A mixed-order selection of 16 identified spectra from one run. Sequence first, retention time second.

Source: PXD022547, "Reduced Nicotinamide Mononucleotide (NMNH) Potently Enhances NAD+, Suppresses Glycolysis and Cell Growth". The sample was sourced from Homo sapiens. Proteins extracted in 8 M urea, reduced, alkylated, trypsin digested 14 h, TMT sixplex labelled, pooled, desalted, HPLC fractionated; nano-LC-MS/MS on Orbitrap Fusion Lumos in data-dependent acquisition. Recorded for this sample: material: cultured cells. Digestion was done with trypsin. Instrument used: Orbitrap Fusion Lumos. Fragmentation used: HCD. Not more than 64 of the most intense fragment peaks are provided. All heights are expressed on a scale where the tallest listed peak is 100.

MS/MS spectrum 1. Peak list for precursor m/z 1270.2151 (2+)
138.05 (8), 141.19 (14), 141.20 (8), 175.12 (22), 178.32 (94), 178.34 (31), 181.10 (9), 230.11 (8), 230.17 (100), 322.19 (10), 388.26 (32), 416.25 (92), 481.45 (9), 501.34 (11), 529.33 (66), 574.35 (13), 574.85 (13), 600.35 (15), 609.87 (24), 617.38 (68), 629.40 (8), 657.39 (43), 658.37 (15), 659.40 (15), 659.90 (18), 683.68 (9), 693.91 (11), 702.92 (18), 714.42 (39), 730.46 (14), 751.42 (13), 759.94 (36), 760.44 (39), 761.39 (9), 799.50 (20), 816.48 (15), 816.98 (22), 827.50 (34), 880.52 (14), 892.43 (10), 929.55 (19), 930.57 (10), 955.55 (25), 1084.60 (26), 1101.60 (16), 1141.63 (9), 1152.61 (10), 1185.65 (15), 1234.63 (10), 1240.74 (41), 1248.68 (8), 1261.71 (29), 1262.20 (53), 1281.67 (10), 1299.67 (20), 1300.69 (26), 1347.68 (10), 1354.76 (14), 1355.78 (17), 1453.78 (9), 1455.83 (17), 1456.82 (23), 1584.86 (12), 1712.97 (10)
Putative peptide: (tmt)-WIQGLQETNPTLAQIPVVFR 99%
Interpreted peaks:
175.12  y1
322.19  y2
617.38  y5
730.46  y6
929.55  y8
1240.74  y11
1354.76  y12
1455.83  y13
1584.86  y14
416.25  b1
529.33  b2
657.39  b3
714.42  b4
827.50  b5
955.55  b6
1084.60  b7
1185.65  b8
1299.67  b9
600.35  y5-NH3
1281.67  b9-H2O
388.26  a1
501.34  a2
629.40  a3
799.50  a5
1261.71  precursor-NH3^2
230.17  cleaved tag
1262.20  precursor-NH3^2 iso1
1456.82  y13 iso1
Eluted at 102.7 min

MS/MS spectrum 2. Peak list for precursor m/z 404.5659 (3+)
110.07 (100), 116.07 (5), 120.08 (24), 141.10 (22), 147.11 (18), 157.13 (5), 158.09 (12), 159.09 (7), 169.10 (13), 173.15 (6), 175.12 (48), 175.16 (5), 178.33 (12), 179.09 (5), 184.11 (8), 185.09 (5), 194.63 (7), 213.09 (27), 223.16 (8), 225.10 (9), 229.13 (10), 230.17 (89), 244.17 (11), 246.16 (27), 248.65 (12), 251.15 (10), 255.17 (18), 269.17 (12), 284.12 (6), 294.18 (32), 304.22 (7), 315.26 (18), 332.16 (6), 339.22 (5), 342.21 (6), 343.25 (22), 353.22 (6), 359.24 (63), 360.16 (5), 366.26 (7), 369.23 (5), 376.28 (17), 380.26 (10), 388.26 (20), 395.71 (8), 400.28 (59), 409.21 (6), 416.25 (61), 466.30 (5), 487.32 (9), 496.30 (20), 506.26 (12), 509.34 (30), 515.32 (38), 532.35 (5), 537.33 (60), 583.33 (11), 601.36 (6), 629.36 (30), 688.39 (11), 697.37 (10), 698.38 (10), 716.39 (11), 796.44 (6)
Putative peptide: (tmt)-WVNSHLAR 99%
Interpreted peaks:
175.12  y1
246.16  y2
359.24  y3
496.30  y4
248.65  y4^2
583.33  y5
697.37  y6
796.44  y7
416.25  b1
515.32  b2
629.36  b3
716.39  b4
158.09  y1-NH3
229.13  y2-NH3
342.21  y3-NH3
698.38  b4-H2O
388.26  a1
487.32  a2
601.36  a3
688.39  a4
223.16  int. HL-CO
225.10  int. SH
251.15  int. HL
110.07  imm. H
159.09  imm. W
230.17  cleaved tag
Eluted at 29.9 min

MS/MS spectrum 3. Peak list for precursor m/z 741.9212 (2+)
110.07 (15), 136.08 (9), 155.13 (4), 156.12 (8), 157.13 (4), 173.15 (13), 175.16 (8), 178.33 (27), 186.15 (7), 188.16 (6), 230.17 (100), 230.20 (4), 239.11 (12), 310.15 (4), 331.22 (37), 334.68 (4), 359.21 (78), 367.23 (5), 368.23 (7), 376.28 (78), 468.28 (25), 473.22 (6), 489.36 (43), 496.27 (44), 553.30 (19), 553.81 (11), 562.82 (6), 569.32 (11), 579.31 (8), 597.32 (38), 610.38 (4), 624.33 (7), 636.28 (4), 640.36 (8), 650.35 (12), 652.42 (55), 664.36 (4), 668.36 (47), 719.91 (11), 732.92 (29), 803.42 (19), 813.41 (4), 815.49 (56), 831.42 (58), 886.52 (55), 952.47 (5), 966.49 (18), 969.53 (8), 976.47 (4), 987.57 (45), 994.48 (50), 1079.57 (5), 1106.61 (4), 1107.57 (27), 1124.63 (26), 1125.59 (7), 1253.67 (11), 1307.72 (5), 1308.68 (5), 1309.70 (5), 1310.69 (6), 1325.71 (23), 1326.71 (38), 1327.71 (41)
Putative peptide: (tmt)-EHTAYYIK(tmt) 99%
Interpreted peaks:
376.28  y1
489.36  y2
652.42  y3
815.49  y4
886.52  y5
987.57  y6
1124.63  y7
562.82  y7^2
359.21  b1
496.27  b2
597.32  b3
668.36  b4
334.68  b4^2
831.42  b5
994.48  b6
1107.57  b7
553.81  y7-H2O^2
579.31  b3-H2O
650.35  b4-H2O
813.41  b5-H2O
976.47  b6-H2O
331.22  a1
468.28  a2
569.32  a3
640.36  a4
803.42  a5
966.49  a6
1079.57  a7
732.92  precursor-H2O^2
239.11  int. HT
310.15  int. HTA
473.22  int. HTAY
110.07  imm. H
136.08  imm. Y
230.17  cleaved tag
Eluted at 32.1 min

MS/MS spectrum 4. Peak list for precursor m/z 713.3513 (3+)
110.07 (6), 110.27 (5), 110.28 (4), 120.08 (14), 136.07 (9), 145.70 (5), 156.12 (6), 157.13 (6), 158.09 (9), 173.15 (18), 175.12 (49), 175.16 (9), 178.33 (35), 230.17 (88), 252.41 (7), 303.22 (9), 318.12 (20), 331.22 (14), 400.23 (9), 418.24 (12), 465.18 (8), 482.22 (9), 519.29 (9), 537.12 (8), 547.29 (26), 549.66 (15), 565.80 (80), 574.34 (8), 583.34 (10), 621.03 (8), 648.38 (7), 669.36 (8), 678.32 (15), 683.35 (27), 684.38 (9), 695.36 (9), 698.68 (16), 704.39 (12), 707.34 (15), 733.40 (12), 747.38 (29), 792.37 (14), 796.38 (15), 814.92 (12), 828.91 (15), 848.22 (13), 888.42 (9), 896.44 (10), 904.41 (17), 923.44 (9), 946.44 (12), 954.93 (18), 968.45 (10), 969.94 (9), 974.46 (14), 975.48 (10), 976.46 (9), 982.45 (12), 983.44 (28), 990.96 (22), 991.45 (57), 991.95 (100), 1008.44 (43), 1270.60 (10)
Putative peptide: (tmt)-TSEMNTDK(tmt)QYFC(cam)R 99%
Interpreted peaks:
175.12  y1
482.22  y3
565.80  y6^2
796.38  y10^2
904.41  y12^2
331.22  b1
418.24  b2
547.29  b3
678.32  b4
792.37  b5
1008.44  b7
683.35  b8^2
747.38  b9^2
828.91  b10^2
982.45  b12^2
158.09  y1-NH3
318.12  y2-NH3
465.18  y3-NH3
303.22  a1
519.29  a3
707.34  precursor-H2O^3
120.08  imm. F
136.07  imm. Y
230.17  cleaved tag
Eluted at 40.2 min

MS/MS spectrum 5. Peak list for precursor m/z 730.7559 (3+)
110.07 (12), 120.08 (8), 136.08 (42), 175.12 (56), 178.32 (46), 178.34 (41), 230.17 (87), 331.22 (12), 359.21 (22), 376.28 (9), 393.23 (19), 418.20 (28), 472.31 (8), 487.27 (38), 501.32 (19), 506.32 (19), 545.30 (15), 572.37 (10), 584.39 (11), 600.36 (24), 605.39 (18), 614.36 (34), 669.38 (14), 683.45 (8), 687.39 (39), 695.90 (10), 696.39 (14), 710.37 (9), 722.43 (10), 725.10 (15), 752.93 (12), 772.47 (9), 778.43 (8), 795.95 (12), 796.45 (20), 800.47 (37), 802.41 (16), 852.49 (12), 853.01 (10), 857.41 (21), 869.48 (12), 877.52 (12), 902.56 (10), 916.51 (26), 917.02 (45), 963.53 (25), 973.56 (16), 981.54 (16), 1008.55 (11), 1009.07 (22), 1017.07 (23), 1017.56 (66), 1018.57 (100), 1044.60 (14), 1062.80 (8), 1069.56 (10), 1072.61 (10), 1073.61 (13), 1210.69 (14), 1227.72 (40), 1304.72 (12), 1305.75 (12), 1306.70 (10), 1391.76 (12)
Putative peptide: (tmt)-EQISLYPEVK(tmt)GEIAR 99%
Interpreted peaks:
175.12  y1
545.30  y5
902.56  y6
501.32  y7^2
1227.72  y9
614.36  y9^2
695.90  y10^2
795.95  y12^2
852.49  y13^2
359.21  b1
487.27  b2
600.36  b3
687.39  b4
800.47  b5
963.53  b6
916.51  b12^2
1210.69  y9-NH3
669.38  b4-H2O
331.22  a1
572.37  a3
772.47  a5
136.08  imm. Y
230.17  cleaved tag
796.45  y12^2 iso1
917.02  b12^2 iso1
Eluted at 59.9 min

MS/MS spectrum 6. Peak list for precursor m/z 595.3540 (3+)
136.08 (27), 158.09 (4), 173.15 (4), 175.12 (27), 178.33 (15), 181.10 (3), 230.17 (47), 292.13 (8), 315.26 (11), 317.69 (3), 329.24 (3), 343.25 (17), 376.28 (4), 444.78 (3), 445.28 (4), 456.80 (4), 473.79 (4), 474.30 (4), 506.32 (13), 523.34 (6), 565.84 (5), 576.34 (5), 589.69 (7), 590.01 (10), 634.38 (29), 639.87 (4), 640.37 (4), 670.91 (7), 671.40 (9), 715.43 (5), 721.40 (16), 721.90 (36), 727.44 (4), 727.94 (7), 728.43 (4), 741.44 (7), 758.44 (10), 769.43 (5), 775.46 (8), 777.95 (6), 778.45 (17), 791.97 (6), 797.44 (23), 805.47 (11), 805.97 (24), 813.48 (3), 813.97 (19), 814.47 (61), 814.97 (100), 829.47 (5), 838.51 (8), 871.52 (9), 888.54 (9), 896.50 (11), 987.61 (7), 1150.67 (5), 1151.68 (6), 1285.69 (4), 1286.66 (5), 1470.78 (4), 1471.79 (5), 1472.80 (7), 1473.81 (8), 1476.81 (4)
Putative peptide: (tmt)-IYQYVINK(tmt)ER 99%
Interpreted peaks:
175.12  y1
775.46  y4
888.54  y5
444.78  y5^2
987.61  y6
1150.67  y7
639.87  y8^2
721.40  y9^2
343.25  b1
506.32  b2
634.38  b3
797.44  b4
896.50  b5
805.47  b9^2
158.09  y1-NH3
758.44  y4-NH3
871.52  y5-NH3
315.26  a1
589.69  precursor-NH3^3
136.08  imm. Y
230.17  cleaved tag
445.28  y5^2 iso1
640.37  y8^2 iso1
1151.68  y7 iso1
Eluted at 53.7 min

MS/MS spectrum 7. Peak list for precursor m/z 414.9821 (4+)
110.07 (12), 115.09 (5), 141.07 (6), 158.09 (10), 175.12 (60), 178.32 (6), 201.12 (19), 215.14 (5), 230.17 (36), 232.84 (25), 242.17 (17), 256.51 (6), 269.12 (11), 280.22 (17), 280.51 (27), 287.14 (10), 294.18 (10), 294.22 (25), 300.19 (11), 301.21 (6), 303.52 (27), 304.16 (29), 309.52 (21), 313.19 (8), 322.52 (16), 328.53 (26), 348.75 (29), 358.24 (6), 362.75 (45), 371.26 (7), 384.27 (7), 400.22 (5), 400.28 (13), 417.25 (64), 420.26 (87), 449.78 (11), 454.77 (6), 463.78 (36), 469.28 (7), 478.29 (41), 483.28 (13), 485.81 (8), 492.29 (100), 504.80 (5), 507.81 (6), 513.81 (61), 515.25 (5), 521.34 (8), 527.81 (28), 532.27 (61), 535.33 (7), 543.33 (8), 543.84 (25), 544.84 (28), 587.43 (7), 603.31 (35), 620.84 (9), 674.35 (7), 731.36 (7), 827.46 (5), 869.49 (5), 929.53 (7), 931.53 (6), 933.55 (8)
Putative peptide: (tmt)-K(tmt)HDSGAADLER 99%
Interpreted peaks:
175.12  y1
304.16  y2
417.25  y3
532.27  y4
603.31  y5
674.35  y6
731.36  y7
587.43  b1
294.22  b1^2
362.75  b2^2
242.17  b2^3
420.26  b3^2
280.51  b3^3
463.78  b4^2
309.52  b4^3
492.29  b5^2
328.53  b5^3
527.81  b6^2
620.84  b8^2
158.09  y1-NH3
287.14  y2-NH3
400.22  y3-NH3
515.25  y4-NH3
454.77  b4-H2O^2
483.28  b5-H2O^2
110.07  imm. H
230.17  cleaved tag
Eluted at 21.2 min

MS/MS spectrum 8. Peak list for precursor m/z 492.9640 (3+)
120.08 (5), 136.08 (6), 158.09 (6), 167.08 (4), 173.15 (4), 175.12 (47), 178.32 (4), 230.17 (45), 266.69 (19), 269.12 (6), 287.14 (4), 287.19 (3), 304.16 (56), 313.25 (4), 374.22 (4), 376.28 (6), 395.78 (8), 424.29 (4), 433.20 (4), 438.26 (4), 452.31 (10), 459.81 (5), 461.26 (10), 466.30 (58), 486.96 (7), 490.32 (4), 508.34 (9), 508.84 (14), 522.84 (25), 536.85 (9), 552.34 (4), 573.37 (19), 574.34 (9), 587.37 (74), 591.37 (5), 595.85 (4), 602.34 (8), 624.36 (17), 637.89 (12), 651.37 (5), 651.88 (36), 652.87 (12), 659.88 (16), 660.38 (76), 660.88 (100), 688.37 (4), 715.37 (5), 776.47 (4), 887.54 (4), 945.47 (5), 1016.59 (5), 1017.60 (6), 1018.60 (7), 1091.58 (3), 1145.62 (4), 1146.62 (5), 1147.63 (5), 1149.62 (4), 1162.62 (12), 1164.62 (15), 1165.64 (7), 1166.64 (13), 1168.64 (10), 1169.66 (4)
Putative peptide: (tmt)-GSSLK(tmt)IEER 99%
Interpreted peaks:
175.12  y1
304.16  y2
433.20  y3
552.34  y7^2
595.85  y8^2
287.19  b1
374.22  b2
461.26  b3
574.34  b4
466.30  b5^2
522.84  b6^2
587.37  b7^2
158.09  y1-NH3
287.14  y2-NH3
486.96  precursor-H2O^3
230.17  cleaved tag
Eluted at 29.4 min

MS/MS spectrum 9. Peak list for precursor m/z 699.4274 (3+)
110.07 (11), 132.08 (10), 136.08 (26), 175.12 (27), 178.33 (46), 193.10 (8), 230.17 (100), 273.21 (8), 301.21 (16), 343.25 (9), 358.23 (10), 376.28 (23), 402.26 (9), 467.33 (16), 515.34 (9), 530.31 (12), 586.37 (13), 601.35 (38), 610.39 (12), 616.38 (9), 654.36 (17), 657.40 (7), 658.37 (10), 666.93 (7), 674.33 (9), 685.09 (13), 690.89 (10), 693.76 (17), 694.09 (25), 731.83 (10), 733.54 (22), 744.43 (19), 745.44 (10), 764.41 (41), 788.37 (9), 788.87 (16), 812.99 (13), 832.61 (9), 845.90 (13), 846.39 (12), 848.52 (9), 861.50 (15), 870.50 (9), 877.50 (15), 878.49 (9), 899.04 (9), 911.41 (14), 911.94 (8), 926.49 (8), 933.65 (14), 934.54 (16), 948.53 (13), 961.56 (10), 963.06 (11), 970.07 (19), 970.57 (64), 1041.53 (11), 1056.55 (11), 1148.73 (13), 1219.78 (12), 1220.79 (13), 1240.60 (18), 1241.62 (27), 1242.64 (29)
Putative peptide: (tmt)-ATAGAYIASQTVK(tmt)K(tmt) 99%
Interpreted peaks:
376.28  y1
733.54  y2
832.61  y3
933.65  y4
467.33  y4^2
1148.73  y6
1219.78  y7
610.39  y7^2
666.93  y8^2
301.21  b1
402.26  b2
530.31  b4
601.35  b5
764.41  b6
877.50  b7
948.53  b8
273.21  a1
693.76  precursor-NH3^3
136.08  imm. Y
230.17  cleaved tag
Eluted at 45.8 min

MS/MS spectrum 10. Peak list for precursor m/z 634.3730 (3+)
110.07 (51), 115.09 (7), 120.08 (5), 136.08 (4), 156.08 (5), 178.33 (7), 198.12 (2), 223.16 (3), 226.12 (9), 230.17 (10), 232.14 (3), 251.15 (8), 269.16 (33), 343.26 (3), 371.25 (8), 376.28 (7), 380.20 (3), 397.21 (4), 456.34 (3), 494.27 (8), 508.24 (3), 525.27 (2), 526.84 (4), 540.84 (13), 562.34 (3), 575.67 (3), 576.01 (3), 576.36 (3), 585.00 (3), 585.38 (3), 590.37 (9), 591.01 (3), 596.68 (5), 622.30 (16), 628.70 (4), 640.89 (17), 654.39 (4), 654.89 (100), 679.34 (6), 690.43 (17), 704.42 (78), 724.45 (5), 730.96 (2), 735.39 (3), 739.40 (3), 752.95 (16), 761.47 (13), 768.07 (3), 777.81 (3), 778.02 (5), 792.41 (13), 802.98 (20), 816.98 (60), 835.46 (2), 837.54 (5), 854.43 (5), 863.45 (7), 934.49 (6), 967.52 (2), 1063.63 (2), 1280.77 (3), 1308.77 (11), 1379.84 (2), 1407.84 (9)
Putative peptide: (tmt)-LLERLPEVEVPQHL 99%
Interpreted peaks:
269.16  y2
494.27  y4
343.26  b1
456.34  b2
585.38  b3
371.25  b4^2
540.84  b7^2
590.37  b8^2
1308.77  b9
654.89  b9^2
1407.84  b10
704.42  b10^2
752.95  b11^2
816.98  b12^2
251.15  y2-H2O
380.20  y3-NH3
724.45  b4-NH3
837.54  b5-NH3
1063.63  b7-NH3
1379.84  a10
628.70  precursor-NH3^3
198.12  int. PQ-CO
226.12  int. PQ
110.07  imm. H
230.17  cleaved tag
Eluted at 73.2 min

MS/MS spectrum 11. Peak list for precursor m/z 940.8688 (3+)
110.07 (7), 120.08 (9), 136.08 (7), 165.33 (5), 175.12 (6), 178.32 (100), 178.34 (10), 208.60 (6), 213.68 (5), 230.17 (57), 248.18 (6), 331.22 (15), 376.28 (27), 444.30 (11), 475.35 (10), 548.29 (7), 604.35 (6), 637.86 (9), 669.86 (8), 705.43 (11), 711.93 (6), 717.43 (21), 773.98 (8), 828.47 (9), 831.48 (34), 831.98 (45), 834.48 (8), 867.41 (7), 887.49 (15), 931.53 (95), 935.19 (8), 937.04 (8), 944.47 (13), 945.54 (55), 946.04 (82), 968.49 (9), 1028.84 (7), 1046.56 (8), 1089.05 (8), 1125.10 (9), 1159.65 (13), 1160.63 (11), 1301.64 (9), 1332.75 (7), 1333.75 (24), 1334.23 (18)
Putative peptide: (tmt)-TLQQQTFK(tmt)IDIDPEETVK(tmt) 99%
Interpreted peaks:
376.28  y1
475.35  y2
705.43  y4
834.48  y5
931.53  y6
1046.56  y7
1159.65  y8
331.22  b1
444.30  b2
828.47  b5
717.43  b8^2
773.98  b9^2
831.48  b10^2
945.54  b12^2
937.04  b12-NH3^2
935.19  precursor-NH3^3
120.08  imm. F
230.17  cleaved tag
831.98  b10^2 iso1
946.04  b12^2 iso1
Eluted at 71.0 min

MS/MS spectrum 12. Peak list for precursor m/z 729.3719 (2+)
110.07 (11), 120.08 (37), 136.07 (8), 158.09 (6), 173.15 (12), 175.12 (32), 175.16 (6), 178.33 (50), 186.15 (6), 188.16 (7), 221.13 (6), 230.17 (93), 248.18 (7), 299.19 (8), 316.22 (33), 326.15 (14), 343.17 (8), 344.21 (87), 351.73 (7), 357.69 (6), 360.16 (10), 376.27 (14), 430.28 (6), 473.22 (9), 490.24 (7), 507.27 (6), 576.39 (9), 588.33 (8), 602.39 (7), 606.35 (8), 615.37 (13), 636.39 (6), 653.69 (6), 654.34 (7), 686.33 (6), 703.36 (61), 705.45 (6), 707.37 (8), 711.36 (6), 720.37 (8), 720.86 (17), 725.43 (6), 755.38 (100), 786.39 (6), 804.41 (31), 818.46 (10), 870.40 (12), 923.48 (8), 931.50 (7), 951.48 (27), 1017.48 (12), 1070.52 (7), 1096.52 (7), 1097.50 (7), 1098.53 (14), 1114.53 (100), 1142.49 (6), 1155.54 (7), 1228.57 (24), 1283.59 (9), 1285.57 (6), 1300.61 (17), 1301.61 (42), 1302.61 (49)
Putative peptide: (tmt)-NPFDTFFGQR 99%
Interpreted peaks:
175.12  y1
507.27  y4
654.34  y5
755.38  y6
870.40  y7
1017.48  y8
1114.53  y9
344.21  b1
588.33  b3
703.36  b4
804.41  b5
951.48  b6
158.09  y1-NH3
343.17  y3-NH3
490.24  y4-NH3
1096.52  y9-H2O
1097.50  y9-NH3
686.33  b4-NH3
786.39  b5-H2O
316.22  a1
923.48  a6
720.37  precursor-H2O^2
720.86  precursor-NH3^2
360.16  int. PFD
120.08  imm. F
230.17  cleaved tag
Eluted at 76.4 min

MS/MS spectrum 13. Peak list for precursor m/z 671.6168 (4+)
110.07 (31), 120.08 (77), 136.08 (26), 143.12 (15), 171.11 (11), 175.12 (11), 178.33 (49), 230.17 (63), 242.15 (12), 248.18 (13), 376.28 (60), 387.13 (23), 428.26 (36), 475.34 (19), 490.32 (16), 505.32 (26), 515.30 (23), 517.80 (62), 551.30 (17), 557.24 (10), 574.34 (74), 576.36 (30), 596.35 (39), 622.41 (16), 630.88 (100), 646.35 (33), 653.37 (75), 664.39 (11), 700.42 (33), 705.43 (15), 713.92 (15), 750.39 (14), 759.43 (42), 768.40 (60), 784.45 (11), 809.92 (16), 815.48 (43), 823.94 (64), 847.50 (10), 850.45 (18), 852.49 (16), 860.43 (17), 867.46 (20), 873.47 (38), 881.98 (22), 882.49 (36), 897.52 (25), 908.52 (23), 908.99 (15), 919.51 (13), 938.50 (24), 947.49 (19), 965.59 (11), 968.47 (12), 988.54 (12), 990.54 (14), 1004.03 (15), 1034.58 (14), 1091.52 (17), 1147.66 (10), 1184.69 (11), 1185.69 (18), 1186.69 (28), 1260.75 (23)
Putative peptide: (tmt)-DAVPATLHLLPC(cam)EVAVDGPAPVGR 99%
Interpreted peaks:
175.12  y1
428.26  y4
596.35  y6
653.37  y7
768.40  y8
867.46  y9
938.50  y10
515.30  b3
784.45  b6
897.52  b7
1034.58  b8
517.80  b8^2
1147.66  b9
574.34  b9^2
1260.75  b10
630.88  b10^2
823.94  b13^2
873.47  b14^2
908.99  b15^2
750.39  y8-H2O
850.45  y9-NH3
143.12  int. AV-CO
171.11  int. AV
387.13  int. PC(cam)E
557.24  int. PC(cam)EVA
110.07  imm. H
230.17  cleaved tag
Eluted at 76.7 min

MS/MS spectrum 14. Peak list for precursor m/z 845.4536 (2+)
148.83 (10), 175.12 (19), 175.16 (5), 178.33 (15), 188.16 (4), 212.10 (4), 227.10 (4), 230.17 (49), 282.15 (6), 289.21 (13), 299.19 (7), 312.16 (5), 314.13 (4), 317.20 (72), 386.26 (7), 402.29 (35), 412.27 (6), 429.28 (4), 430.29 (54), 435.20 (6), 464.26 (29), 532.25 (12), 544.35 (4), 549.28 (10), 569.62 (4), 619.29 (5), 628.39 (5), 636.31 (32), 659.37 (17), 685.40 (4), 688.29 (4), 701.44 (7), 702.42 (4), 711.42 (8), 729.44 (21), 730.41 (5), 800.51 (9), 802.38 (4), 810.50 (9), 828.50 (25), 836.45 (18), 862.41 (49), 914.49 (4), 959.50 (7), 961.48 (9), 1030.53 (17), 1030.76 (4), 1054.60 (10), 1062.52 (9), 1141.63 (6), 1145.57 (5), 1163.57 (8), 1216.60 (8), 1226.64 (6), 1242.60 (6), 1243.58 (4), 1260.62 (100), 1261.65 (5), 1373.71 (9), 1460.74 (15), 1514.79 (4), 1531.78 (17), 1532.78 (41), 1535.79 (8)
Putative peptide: (tmt)-SLPTTVPESPNYR 99%
Interpreted peaks:
175.12  y1
549.28  y4
636.31  y5
862.41  y7
961.48  y8
1062.52  y9
1163.57  y10
1260.62  y11
1373.71  y12
317.20  b1
430.29  b2
628.39  b4
729.44  b5
828.50  b6
1054.60  b8
1141.63  b9
435.20  y3-NH3
532.25  y4-NH3
619.29  y5-NH3
1145.57  y10-H2O
1242.60  y11-H2O
412.27  b2-H2O
711.42  b5-H2O
810.50  b6-H2O
289.21  a1
402.29  a2
701.44  a5
800.51  a6
836.45  precursor-H2O^2
212.10  int. PN
227.10  int. PE
688.29  int. PESPNY
230.17  cleaved tag
Eluted at 47.8 min

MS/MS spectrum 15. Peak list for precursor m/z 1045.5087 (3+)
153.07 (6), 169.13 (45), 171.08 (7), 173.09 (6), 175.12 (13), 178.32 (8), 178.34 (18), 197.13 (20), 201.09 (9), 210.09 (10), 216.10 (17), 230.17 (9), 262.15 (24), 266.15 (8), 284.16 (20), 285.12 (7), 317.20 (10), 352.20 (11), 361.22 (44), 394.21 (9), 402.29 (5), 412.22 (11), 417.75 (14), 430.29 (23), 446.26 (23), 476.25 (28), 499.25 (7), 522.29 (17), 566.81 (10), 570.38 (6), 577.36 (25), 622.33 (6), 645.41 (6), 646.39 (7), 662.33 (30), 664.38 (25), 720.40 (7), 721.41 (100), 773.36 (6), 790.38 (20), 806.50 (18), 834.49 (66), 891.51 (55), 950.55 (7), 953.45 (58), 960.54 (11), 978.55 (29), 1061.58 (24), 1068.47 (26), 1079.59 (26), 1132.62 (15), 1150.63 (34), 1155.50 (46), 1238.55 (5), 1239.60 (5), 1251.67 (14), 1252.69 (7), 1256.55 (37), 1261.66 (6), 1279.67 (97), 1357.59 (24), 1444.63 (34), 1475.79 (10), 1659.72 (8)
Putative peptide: (tmt)-SIFSGIGSTAEPVSQSTTSDYQWDVSR 99%
Interpreted peaks:
175.12  y1
262.15  y2
361.22  y3
476.25  y4
662.33  y5
790.38  y6
953.45  y7
1068.47  y8
1155.50  y9
1256.55  y10
1357.59  y11
1444.63  y12
1659.72  y14
317.20  b1
430.29  b2
577.36  b3
664.38  b4
721.41  b5
834.49  b6
891.51  b7
978.55  b8
1079.59  b9
1150.63  b10
1279.67  b11
1475.79  b13
773.36  y6-NH3
1238.55  y10-H2O
960.54  b8-H2O
1061.58  b9-H2O
1132.62  b10-H2O
1261.66  b11-H2O
402.29  a2
806.50  a6
950.55  a8
169.13  int. PV-CO
173.09  int. TA
197.13  int. PV
201.09  int. AE
216.10  int. SQ
266.15  int. PVS-H2O
284.16  int. PVS
412.22  int. PVSQ
499.25  int. PVSQS
230.17  cleaved tag
Eluted at 82.4 min

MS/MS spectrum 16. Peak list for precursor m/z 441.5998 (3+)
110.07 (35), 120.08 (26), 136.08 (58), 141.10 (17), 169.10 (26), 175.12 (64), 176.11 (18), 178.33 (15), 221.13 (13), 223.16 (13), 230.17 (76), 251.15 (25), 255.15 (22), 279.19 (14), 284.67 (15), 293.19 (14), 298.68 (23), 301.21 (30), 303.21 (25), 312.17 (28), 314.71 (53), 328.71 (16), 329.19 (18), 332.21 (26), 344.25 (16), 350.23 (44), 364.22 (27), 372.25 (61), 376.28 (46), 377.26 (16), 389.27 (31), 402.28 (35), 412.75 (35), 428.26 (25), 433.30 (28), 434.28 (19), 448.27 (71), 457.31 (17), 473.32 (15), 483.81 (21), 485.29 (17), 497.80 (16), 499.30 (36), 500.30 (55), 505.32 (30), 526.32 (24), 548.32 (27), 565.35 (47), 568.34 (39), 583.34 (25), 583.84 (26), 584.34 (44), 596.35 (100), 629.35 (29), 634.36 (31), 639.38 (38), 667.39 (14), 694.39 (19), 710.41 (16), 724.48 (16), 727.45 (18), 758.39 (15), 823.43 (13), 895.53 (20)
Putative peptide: (tmt)-RAQAAPAVGPR 98%
Interpreted peaks:
175.12  y1
329.19  y3
428.26  y4
499.30  y5
596.35  y6
298.68  y6^2
667.39  y7
457.31  b2
293.19  b3^2
328.71  b4^2
727.45  b5
364.22  b5^2
412.75  b6^2
895.53  b7
448.27  b7^2
497.80  b8^2
526.32  b9^2
255.15  y2-NH3
312.17  y3-NH3
568.34  b3-NH3
284.67  b3-NH3^2
639.38  b4-NH3
710.41  b5-NH3
230.17  cleaved tag
Eluted at 20.2 min